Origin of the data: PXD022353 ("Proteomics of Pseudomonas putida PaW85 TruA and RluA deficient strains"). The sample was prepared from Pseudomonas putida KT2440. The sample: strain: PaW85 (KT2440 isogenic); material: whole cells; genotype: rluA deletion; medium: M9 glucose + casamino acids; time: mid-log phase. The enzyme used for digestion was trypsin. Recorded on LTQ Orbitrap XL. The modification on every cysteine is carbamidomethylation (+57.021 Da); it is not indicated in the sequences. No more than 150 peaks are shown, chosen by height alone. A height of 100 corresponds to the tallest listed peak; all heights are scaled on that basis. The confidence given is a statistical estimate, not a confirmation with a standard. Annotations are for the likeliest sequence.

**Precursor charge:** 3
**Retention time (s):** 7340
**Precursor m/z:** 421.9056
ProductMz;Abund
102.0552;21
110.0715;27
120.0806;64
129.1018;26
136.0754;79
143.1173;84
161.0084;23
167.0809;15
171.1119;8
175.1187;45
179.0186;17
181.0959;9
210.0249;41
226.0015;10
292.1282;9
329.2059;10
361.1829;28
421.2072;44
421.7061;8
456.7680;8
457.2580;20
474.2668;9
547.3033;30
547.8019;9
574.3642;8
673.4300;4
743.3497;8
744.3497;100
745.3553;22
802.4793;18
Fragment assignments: 143.1173 -> a2; 136.0754 -> Y immonium; 175.1187 -> y1; 547.3033 -> y9(2+); 102.0552 -> E immonium; 457.2580 -> y8-NH3(2+); 802.4793 -> y7; 547.8019 -> y9(2+)+i; 292.1282 -> internal YQ; 171.1119 -> b2; 456.7680 -> y8-H2O(2+); 574.3642 -> y5; 673.4300 -> y6
Call: GLYQEVGKLTR
Confidence: firm, 99%
Mods: none
Precursor error: -2.6 ppm
Bonds covered: 5 of 10
Precursor neutral mass: 1262.695 Da
Order not fixed by the main ion series: G1-L2, Y3-Q4, G7-T10